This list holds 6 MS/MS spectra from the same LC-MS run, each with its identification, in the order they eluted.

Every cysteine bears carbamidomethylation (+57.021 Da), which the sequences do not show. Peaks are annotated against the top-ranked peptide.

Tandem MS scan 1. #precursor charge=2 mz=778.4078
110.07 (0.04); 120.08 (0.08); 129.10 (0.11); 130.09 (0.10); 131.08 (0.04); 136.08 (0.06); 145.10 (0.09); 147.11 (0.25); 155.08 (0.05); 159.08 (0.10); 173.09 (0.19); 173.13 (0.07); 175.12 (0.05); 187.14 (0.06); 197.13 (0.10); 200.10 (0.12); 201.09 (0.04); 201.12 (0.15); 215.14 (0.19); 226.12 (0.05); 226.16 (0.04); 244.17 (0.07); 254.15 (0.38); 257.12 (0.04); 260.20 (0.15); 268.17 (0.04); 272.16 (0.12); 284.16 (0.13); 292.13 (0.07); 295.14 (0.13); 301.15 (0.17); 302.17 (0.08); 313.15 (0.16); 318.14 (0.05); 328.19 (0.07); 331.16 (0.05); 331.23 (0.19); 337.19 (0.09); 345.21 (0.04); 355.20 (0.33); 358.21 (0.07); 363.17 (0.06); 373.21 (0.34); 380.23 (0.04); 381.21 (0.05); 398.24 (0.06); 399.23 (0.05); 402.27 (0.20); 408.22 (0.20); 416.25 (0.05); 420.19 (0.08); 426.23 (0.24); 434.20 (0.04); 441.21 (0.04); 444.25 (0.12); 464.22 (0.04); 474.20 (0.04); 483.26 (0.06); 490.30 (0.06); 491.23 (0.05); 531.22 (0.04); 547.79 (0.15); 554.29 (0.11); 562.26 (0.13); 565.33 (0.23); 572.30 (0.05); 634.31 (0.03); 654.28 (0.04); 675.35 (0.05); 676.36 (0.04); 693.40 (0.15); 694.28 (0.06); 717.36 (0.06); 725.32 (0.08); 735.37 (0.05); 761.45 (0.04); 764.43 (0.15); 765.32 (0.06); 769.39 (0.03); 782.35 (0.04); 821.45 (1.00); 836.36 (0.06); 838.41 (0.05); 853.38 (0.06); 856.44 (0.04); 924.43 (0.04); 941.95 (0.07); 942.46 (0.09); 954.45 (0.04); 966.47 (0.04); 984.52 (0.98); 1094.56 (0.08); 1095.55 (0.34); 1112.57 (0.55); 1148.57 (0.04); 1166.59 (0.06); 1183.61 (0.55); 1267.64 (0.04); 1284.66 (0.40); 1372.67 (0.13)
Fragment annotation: y1 (147.11) | y2 (260.20) | y3 (331.23) | y4 (402.27) | y5 (565.33) | y6 (693.40) | y7 (764.43) | y8 (821.45) | y9 (984.52) | y10 (1112.57) | y11 (1183.61) | y12 (1284.66) | b2 (159.08) | b3 (272.16) | b4 (373.21) | b5 (444.25) | b6 (572.30) | b7 (735.37) | y1-H2O (129.10) | y1-NH3 (130.09) | y6-NH3 (676.36) | y10-NH3 (1095.55) | y11-NH3 (1166.59) | y12-NH3 (1267.64) | y12-NH3 2+ (634.31) | b3-H2O (254.15) | b4-H2O (355.20) | b5-H2O (426.23) | b6-H2O (554.29) | b7-H2O (717.36) | a2 (131.08) | a3 (244.17) | a4 (345.21) | a5 (416.25) | int TA-CO (145.10) | int TA-H2O (155.08) | int TA (173.09) | int SI-CO (173.13) | int IT-CO (187.14) | int IT-H2O (197.13) | int AQ (200.10) | int SI (201.12) | int IT (215.14) | int GAQ (257.12) | int SIT-H2O (284.16) | int QY (292.13) | int TAQ (301.15) | int SIT (302.17) | int AQY (363.17) | int AQYG (420.19) | int AQYA (434.20) | int TAQY (464.22) | Y immonium (136.08)
First choice: ASITAQYGAQYAAIK
Posterior probability: 99%
Monoisotopic mass: 1554.8042 Da; Explained intensity: 75%; Protein: TolC family outer membrane protein (F7D13_00015, A0ABX6ECQ0); Order not shown by the fragments: A1-S2

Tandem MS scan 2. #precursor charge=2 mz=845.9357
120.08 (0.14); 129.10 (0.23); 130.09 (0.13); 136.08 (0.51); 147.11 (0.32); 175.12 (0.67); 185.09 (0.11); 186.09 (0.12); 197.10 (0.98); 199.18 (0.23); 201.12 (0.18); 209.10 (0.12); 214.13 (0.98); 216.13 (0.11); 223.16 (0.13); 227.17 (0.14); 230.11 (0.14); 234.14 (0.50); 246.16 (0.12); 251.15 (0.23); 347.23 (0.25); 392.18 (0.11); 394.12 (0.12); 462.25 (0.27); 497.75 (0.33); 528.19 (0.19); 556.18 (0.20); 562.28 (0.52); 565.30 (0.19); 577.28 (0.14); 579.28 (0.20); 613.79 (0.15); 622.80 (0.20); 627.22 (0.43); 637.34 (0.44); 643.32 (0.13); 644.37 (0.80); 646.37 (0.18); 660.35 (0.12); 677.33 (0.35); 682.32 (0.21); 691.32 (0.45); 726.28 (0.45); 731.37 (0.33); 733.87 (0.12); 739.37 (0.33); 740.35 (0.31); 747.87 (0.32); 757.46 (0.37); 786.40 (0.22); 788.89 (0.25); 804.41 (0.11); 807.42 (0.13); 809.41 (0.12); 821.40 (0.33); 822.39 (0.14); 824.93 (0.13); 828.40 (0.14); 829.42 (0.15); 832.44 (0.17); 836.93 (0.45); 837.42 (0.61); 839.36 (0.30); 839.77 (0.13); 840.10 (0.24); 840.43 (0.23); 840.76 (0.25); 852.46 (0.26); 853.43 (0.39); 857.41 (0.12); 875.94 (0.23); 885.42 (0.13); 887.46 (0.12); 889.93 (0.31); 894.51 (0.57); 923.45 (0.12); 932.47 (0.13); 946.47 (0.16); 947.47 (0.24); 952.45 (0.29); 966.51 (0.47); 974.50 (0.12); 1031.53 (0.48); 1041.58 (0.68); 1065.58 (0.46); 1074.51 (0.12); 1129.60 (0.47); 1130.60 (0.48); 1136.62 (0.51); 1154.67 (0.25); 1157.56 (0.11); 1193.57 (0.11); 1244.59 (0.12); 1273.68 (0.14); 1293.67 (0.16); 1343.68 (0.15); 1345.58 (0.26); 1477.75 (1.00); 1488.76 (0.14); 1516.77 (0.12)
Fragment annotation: y1 (175.12) | y2 (246.16) | y5 (562.28) | y6 (691.32) | y7 (804.41) | y9 (974.50) | y10 (1031.53) | y11 (1130.60) | y12 (1293.67) | y14 (1477.75) | y14 2+ (739.37) | b2 (214.13) | b6 (660.35) | b9 (887.46) | b11 (1129.60) | b11 2+ (565.30) | b15 (1516.77) | y7-H2O (786.40) | b2-NH3 (197.10) | b6-NH3 (643.32) | a15 (1488.76) | prec-H2O 2+ (836.93) | prec-NH3 2+ (837.42) | Y immonium (136.08)
First choice: GRPSYVGGLLEMANAR
Posterior probability: 99%
Monoisotopic mass: 1689.8621 Da; Explained intensity: 34%; Order not shown by the fragments: G1-R2, P3-S4, G8-L9, M12-N14

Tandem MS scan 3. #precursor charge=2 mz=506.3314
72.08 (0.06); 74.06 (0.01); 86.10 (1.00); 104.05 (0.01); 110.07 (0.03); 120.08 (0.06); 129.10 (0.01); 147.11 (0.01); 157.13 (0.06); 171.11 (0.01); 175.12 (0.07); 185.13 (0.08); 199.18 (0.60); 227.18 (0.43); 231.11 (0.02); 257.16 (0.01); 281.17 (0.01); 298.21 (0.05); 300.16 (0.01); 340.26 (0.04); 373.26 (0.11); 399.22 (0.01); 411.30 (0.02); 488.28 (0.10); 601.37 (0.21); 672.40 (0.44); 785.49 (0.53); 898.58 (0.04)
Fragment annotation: y1 (175.12) | y3 (373.26) | y4 (488.28) | y5 (601.37) | y6 (672.40) | y7 (785.49) | y8 (898.58) | b2 (227.18) | b3 (340.26) | b4 (411.30) | y2-NH3 (257.16) | a2 (199.18) | int IA-CO (157.13) | int IA (185.13) | int LIA (298.21) | int AID (300.16) | int AIDV (399.22) | V immonium (72.08) | L/I immonium (86.10)
First choice: LLIAIDVVR
Posterior probability: 99%
Monoisotopic mass: 1010.6488 Da; Explained intensity: 96%; Order not shown by the fragments: none

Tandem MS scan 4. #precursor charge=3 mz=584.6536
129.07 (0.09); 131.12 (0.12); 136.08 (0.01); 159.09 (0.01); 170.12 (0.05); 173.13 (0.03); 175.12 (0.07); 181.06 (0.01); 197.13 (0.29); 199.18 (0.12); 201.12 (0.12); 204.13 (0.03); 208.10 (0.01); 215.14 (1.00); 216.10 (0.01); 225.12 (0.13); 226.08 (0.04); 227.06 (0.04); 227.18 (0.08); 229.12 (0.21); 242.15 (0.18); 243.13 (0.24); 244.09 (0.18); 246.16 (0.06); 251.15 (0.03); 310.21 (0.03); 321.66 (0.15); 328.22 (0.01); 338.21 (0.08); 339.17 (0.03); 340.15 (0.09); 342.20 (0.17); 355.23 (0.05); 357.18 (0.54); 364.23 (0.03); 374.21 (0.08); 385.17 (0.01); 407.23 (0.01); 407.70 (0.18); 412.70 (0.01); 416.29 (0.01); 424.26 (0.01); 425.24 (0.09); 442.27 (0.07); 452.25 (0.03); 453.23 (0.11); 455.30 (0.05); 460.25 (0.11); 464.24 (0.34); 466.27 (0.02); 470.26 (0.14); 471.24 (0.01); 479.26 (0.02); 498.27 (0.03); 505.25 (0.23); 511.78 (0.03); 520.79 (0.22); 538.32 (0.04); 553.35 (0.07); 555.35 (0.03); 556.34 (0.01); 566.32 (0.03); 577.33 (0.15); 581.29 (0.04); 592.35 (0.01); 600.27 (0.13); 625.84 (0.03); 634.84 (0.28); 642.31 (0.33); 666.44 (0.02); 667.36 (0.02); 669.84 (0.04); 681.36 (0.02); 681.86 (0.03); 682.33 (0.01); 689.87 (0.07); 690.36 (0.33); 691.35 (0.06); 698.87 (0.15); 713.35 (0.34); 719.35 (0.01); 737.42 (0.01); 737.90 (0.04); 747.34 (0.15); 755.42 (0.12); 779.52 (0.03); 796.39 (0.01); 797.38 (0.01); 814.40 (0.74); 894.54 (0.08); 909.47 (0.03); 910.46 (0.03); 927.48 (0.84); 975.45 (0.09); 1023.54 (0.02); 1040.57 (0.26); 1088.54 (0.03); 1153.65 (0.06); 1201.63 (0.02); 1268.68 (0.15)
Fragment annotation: y1 (175.12) | y2 (246.16) | y3 (374.21) | y4 (505.25) | y5 (642.31) | y5 2+ (321.66) | y6 (713.35) | y6 2+ (357.18) | y7 (814.40) | y7 2+ (407.70) | y8 (927.48) | y8 2+ (464.24) | y9 (1040.57) | y9 2+ (520.79) | y10 (1153.65) | y10 2+ (577.33) | y11 (1268.68) | y11 2+ (634.84) | y12 2+ (698.87) | y13 2+ (755.42) | b2 (243.13) | b12 2+ (689.87) | y7-H2O (796.39) | y7-NH3 (797.38) | y8-H2O (909.47) | y8-NH3 (910.46) | y9-NH3 (1023.54) | y9-H2O 2+ (511.78) | y11-H2O 2+ (625.84) | y12-NH3 2+ (690.36) | b2-H2O (225.12) | b3-H2O (338.21) | b4-H2O (466.27) | b5-H2O (581.29) | b12-NH3 2+ (681.36) | a2 (215.14) | a3 (328.22) | int IL-CO (199.18) | int DL-CO (201.12) | int QD-CO (216.10) | int IL (227.18) | int DL (229.12) | int LQ (242.15) | int QD (244.09) | int DLI (342.20) | int ILQ (355.23) | int ILQD (470.26) | b12-NH3 2+ isotope (681.86)
First choice: EILQDLILTAHMQAR
Posterior probability: 99%
Monoisotopic mass: 1750.9400 Da; Explained intensity: 78%; Order not shown by the fragments: E1-I2

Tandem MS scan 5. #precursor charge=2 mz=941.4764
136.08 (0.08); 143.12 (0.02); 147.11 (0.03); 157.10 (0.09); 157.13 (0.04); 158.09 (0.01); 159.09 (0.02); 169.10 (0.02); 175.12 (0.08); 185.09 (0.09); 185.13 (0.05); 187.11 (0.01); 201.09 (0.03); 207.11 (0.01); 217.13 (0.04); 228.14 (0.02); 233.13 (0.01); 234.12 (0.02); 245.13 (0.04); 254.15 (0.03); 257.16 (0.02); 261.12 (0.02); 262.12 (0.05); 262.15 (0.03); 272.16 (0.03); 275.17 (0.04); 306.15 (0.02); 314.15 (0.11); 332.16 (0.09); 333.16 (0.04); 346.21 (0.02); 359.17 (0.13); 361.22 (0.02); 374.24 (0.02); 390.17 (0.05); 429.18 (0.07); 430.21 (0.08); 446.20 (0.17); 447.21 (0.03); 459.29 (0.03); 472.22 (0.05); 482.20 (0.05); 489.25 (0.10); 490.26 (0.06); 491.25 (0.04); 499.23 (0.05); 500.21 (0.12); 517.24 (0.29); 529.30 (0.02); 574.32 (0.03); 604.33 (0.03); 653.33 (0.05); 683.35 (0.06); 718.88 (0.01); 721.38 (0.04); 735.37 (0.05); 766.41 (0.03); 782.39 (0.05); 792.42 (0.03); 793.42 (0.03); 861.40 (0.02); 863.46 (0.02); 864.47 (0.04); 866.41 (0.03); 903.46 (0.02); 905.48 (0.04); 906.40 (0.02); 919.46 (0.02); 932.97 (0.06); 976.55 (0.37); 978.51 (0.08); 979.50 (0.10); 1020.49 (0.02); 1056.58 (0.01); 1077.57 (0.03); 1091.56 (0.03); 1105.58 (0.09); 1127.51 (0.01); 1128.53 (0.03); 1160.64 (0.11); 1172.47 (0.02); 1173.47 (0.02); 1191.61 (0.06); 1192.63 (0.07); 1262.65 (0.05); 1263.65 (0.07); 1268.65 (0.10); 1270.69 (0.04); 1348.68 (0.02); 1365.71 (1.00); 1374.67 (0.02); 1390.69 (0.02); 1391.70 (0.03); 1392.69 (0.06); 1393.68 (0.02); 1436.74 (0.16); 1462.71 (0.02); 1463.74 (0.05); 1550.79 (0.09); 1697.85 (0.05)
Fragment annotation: y1 (175.12) | y2 (262.15) | y3 (361.22) | y4 (490.26) | y5 (653.33) | y6 (766.41) | y8 (976.55) | y9 (1105.58) | y10 (1268.65) | y11 (1365.71) | y11 2+ (683.35) | y12 (1436.74) | y12 2+ (718.88) | y13 (1550.79) | y14 (1697.85) | b2 (185.09) | b3 (332.16) | b4 (446.20) | b5 (517.24) | b8 (906.40) | b12 (1392.69) | y1-NH3 (158.09) | y2-NH3 (245.13) | y11-NH3 (1348.68) | b3-H2O (314.15) | b4-NH3 (429.18) | b5-H2O (499.23) | b5-NH3 (500.21) | b12-H2O (1374.67) | a2 (157.10) | a5 (489.25) | prec-NH3 2+ (932.97) | int AP (169.10) | int VS (187.11) | int PY-CO (233.13) | int FN-CO (234.12) | int PY (261.12) | int FN (262.12) | int PFN (359.17) | int PYE (390.17) | int PFNA (430.21) | Y immonium (136.08)
First choice: SPFNAPYEPLLYEVSR
Posterior probability: 90%
Monoisotopic mass: 1880.9309 Da; Explained intensity: 67%; Protein: Adenosylmethionine-8-amino-7-oxononanoate aminotransferase (bioA, A0ABX6EHK8); Order not shown by the fragments: S1-P2, P9-L10
Probably mixed in: ALSFAEANVNAAFDLAQK (2+, m/z 940.48): y1 (147.11) | b2 (185.13) | b3 (272.16) | y2 (275.17) | y3 (346.21) | y4 (459.29) | y5 (574.32) | y8 (863.46) | b9 (903.46) | y13 (1390.69)

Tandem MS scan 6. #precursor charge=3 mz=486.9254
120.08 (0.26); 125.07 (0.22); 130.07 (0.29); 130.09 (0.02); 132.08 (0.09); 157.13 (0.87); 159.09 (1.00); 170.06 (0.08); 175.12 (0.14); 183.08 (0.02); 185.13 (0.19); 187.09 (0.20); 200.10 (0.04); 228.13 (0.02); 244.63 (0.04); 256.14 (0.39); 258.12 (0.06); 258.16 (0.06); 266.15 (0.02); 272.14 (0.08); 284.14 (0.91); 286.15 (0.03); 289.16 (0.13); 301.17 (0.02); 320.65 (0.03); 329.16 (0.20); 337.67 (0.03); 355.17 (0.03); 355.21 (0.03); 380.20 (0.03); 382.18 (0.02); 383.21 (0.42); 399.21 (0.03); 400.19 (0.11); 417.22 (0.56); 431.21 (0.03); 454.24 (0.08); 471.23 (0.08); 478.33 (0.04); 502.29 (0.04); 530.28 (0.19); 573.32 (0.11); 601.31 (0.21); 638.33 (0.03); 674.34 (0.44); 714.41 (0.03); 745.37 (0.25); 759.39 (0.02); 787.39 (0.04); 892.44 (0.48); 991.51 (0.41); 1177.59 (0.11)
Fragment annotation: y1 (175.12) | y2 (289.16) | y3 (417.22) | y4 2+ (244.63) | y5 (674.34) | y5 2+ (337.67) | y6 (745.37) | y7 (892.44) | y8 (991.51) | y9 (1177.59) | b2 (185.13) | y2-NH3 (272.14) | y3-H2O (399.21) | y3-NH3 (400.19) | y4-NH3 (471.23) | y5-NH3 2+ (329.16) | a2 (157.13) | int AQ (200.10) | int PW-CO (256.14) | int AW (258.12) | int WV-CO (258.16) | int PW (284.14) | int WV (286.15) | int PWV (383.21) | int PWVF (530.28) | int PWVFA (601.31) | int PWVFAW (787.39) | F immonium (120.08) | W immonium (159.09)
First choice: AIPWVFAWAQNR
Posterior probability: 99%
Monoisotopic mass: 1457.7568 Da; Explained intensity: 84%; Order not shown by the fragments: A1-I2

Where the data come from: Species of origin: Methylocystis hydrogenophila. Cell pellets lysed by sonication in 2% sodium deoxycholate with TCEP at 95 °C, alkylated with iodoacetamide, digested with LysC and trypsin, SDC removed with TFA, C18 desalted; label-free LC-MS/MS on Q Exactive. The protease here was trypsin. Acquisition instrument: Q Exactive.